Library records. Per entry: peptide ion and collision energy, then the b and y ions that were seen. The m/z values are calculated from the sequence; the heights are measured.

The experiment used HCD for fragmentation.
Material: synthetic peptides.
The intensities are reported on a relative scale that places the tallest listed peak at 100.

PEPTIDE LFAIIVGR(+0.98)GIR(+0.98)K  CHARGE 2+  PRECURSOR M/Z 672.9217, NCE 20
147.113 <27> <y1>
261.160 <37> <b2>
304.198 <18> <y2>
332.197 <58> <b3>
417.282 <39> <y3>
445.281 <76> <b4>
450.785 <2> <y8 2+>
474.303 <42> <y4>
507.327 <7> <y9 2+>
542.846 <16> <y10 2+>
558.365 <57> <b5>
616.380 <5> <y11 2+>
631.389 <15> <y5>
657.433 <62> <b6>
688.410 <100> <y6>
714.455 <12> <b7>
787.478 <78> <y7>
871.540 <15> <b8>
900.562 <69> <y8>
928.561 <5> <b9>
1013.647 <18> <y9>
1041.646 <13> <b10>
1084.684 <24> <y10>
1198.731 <12> <b11>

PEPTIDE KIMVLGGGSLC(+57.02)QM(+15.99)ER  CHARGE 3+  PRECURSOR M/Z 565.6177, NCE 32
175.119 <18> <y1>
242.186 <4> <b2>
290.131 <2> <y4 2+>
293.193 <2> <b5 2+>
304.162 <15> <y2>
321.704 <6> <b6 2+>
350.215 <3> <b7 2+>
370.147 <26> <y5 2+>
373.227 <6> <b3>
422.241 <3> <b9 2+>
426.689 <8> <y6 2+>
451.197 <24> <y3>
472.295 <21> <b4>
527.226 <2> <y9 2+>
555.737 <2> <y10 2+>
579.255 <58> <y4>
585.379 <18> <b5>
612.279 <2> <y11 2+>
642.401 <8> <b6>
699.422 <5> <b7>
739.286 <100> <y5>
756.444 <16> <b8>
843.476 <42> <b9>
852.370 <15> <y6>
939.402 <2> <y7>
956.560 <10> <b10>
1053.445 <2> <y9>
1110.467 <4> <y10>
1116.590 <1> <b11>

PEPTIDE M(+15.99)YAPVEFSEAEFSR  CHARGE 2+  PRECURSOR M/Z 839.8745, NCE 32
175.119 <3> <y1>
262.151 <2> <y2>
311.106 <51> <b2>
382.143 <52> <b3>
409.219 <6> <y3>
538.262 <3> <y4>
609.299 <9> <y5>
649.307 <5> <y11 2+>
684.825 <1> <y12 2+>
738.342 <4> <y6>
825.374 <12> <y7>
972.442 <20> <y8>
1101.485 <22> <y9>
1200.553 <8> <y10>
1297.606 <100> <y11>
1368.643 <14> <y12>
1531.706 <1> <y13>

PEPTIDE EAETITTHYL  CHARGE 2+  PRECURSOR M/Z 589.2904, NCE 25
132.102 <23> <y1>
201.087 <22> <b2>
295.165 <10> <y2>
330.130 <7> <b3>
432.224 <19> <y3>
533.272 <20> <y4>
634.320 <100> <y5>
747.404 <42> <y6>
848.451 <35> <y7>
977.494 <24> <y8>
1046.479 <6> <b9>

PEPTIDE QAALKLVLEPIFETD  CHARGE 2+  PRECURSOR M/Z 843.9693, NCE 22
134.045 <6> <y1>
200.103 <9> <b2>
235.092 <35> <y2>
271.140 <6> <b3>
364.135 <18> <y3>
384.224 <7> <b4>
511.203 <34> <y4>
512.319 <3> <b5>
532.329 <9> <b10 2+>
588.871 <20> <b11 2+>
624.288 <1> <y5>
625.403 <8> <b6>
662.405 <25> <b12 2+>
721.340 <100> <y6>
724.472 <23> <b7>
726.927 <60> <b13 2+>
777.451 <34> <b14 2+>
837.556 <39> <b8>
850.383 <30> <y7>
963.467 <14> <y8>
966.598 <80> <b9>
1062.535 <3> <y9>
1175.619 <2> <y10>
1176.735 <36> <b11>
1303.714 <3> <y11>
1323.803 <15> <b12>
1416.798 <3> <y12>
1452.846 <7> <b13>
1487.836 <3> <y13>

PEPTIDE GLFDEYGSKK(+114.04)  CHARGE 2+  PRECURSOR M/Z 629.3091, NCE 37
171.113 <40> <b2>
261.156 <54> <y1>
318.181 <9> <b3>
389.251 <64> <y2>
413.209 <3> <y6 2+>
433.208 <7> <b4>
476.283 <55> <y3>
533.304 <100> <y4>
562.251 <2> <b5>
696.367 <84> <y5>
825.410 <34> <y6>
940.437 <60> <y7>
1087.505 <20> <y8>

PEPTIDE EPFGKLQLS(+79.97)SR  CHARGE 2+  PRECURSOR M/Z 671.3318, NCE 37
175.119 <100> <y1>
227.103 <50> <b2>
262.151 <81> <y2>
800.430 <16> <b7>

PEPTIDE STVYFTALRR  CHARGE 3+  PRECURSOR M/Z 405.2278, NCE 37
175.119 <100> <y1>
189.087 <29> <b2>
222.656 <1> <y3 2+>
258.174 <7> <y4 2+>
308.698 <17> <y5 2+>
331.220 <4> <y2>
382.232 <46> <y6 2+>
444.304 <5> <y3>
463.764 <88> <y7 2+>
513.298 <30> <y8 2+>
515.341 <12> <y4>
563.822 <3> <y9 2+>
616.389 <26> <y5>
763.457 <16> <y6>
926.521 <4> <y7>

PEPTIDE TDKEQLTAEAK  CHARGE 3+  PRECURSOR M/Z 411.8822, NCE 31
147.113 <25> <y1>
173.092 <18> <b3 2+>
209.618 <2> <y4 2+>
217.082 <13> <b2>
218.150 <81> <y2>
260.142 <10> <y5 2+>
301.643 <5> <b5 2+>
345.177 <9> <b3>
347.193 <22> <y3>
408.709 <5> <b7 2+>
418.230 <66> <y4>
474.219 <12> <b4>
509.282 <18> <y9 2+>
519.277 <100> <y5>
566.796 <23> <y10 2+>
602.278 <32> <b5>
632.361 <20> <y6>
715.362 <7> <b6>
760.420 <10> <y7>
889.463 <14> <y8>

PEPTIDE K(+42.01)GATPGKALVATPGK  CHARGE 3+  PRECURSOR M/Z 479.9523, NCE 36
147.113 <12> <y1>
204.134 <17> <y2>
228.134 <17> <b2>
299.171 <28> <b3>
301.187 <100> <y3>
341.698 <1> <b7 2+>
377.216 <9> <b8 2+>
400.219 <15> <b4>
402.235 <14> <y4>
433.758 <2> <b9 2+>
442.782 <2> <y9 2+>
471.293 <2> <y10 2+>
473.272 <11> <y5>
497.272 <1> <b5>
519.819 <13> <y11 2+>
554.293 <6> <b6>
570.343 <2> <y12 2+>
572.340 <17> <y6>
634.372 <3> <y14 2+>
682.388 <3> <b7>
685.424 <11> <y7>
753.425 <6> <b8>
756.461 <9> <y8>
866.509 <4> <b9>
884.556 <1> <y9>
941.578 <3> <y10>
1038.631 <3> <y11>

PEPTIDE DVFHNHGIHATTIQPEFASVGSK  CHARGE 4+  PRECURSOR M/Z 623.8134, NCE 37
147.113 <18> <y1>
215.103 <16> <b2>
234.145 <16> <y2>
291.166 <53> <y3>
307.140 <3> <b5 2+>
362.171 <3> <b3>
375.670 <1> <b6 2+>
376.849 <1> <b10 3+>
390.235 <36> <y4>
404.180 <5> <b7 2+>
410.532 <3> <b11 3+>
444.214 <5> <b12 3+>
460.722 <1> <b8 2+>
461.237 <36> <y9 2+>
477.267 <59> <y5>
499.230 <25> <b4>
529.252 <95> <b9 2+>
548.304 <56> <y6>
564.770 <60> <b10 2+>
613.273 <22> <b5>
615.294 <37> <b11 2+>
665.341 <3> <y19 3+>
665.818 <37> <b12 2+>
695.372 <100> <y7>
722.360 <15> <b13 2+>
750.332 <11> <b6>
786.389 <15> <b14 2+>
786.904 <15> <y15 2+>
807.353 <18> <b7>
824.415 <30> <y8>
920.437 <37> <b8>
921.468 <96> <y9>
1057.496 <10> <b9>
1128.533 <5> <b10>